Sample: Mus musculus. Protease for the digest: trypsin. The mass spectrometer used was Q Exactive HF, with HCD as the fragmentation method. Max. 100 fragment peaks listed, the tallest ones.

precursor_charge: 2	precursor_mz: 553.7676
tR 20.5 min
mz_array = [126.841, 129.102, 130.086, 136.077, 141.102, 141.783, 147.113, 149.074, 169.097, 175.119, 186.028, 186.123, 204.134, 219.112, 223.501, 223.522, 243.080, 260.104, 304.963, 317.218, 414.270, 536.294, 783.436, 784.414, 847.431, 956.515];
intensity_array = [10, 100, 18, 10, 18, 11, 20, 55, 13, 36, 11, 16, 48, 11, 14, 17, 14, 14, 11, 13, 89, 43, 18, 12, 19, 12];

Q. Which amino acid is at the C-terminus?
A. K, lysine.

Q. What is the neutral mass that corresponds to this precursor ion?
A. The m/z less the proton mass (1.00728), all multiplied by 2, is 1105.521 Da.

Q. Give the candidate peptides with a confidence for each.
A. MQSM(ox)QAPLGK
How sure: 0.99

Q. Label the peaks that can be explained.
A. 147.11 y1, 204.13 y2, 317.22 y3, 414.27 y4, 847.43 y8, 260.10 b2, 129.10 y1-H2O, 130.09 y1-NH3, 186.12 y2-H2O, 783.44 y8-CH4SO, 243.08 b2-NH3

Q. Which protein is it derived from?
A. PR domain zinc finger protein 2 (Prdm2, A2A7B5), residues 1515 to 1524.